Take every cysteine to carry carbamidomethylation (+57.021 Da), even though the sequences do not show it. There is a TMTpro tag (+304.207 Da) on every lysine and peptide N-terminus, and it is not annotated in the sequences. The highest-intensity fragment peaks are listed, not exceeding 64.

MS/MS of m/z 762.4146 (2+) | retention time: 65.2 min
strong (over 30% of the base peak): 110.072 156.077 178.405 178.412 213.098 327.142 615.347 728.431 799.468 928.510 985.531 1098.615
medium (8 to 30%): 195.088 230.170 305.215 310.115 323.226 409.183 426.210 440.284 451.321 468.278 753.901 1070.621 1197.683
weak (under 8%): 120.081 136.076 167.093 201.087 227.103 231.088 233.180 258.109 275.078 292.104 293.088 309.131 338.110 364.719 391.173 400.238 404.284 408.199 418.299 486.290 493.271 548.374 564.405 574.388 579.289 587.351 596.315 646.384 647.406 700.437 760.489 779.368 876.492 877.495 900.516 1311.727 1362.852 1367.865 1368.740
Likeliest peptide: YFLAEGIVNGH [near certain]
PTMs: only the fixed ones | Chemical formula: C65[13C]7H107N15[15N]2O19 | Calculated mass: 1522.8105 Da | Explained intensity: 71% | Cleavages seen: 10 of 10 | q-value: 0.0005 | Protein match: Elongator complex protein 4 (ELP4, Q96EB1) | Protein's organism: Homo sapiens | Neutral mass: 1522.815 Da
Fragment assignments: [(110.07, "imm(H)"), (120.08, "imm(F)"), (136.08, "imm(Y)"), (156.08, "y1"), (195.09, "y2-H2O"), (201.09, "int(AE)"), (213.10, "y2"), (258.11, "int(AEG)"), (305.22, "whole tag"), (309.13, "y3-H2O"), (310.12, "y3-NH3"), (327.14, "y3"), (408.20, "y4-H2O"), (409.18, "y4-NH3"), (426.21, "y4"), (440.28, "a1"), (468.28, "b1"), (579.29, "y6-NH3"), (587.35, "a2"), (596.32, "y6"), (615.35, "b2"), (700.44, "a3"), (728.43, "b3"), (753.90, "p-NH3(2+)"), (779.37, "y8-NH3"), (799.47, "b4"), (900.52, "a5"), (928.51, "b5"), (985.53, "b6"), (1070.62, "a7"), (1098.62, "b7"), (1197.68, "b8"), (1311.73, "b9"), (1368.74, "b10")]

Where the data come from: Species: Homo sapiens. Experimental condition: strain: HCT116; material: cell lysate; extract: soluble fraction after 48-58 °C heat gradient; multiplexed treatments: water control, O-acetyl-ADP-ribose, ADP-ribose, nicotinamide, NAD, AMP (1 mM each). Proteolysis: trypsin. Instrument used: Orbitrap Fusion Lumos. Fragmentation used: HCD.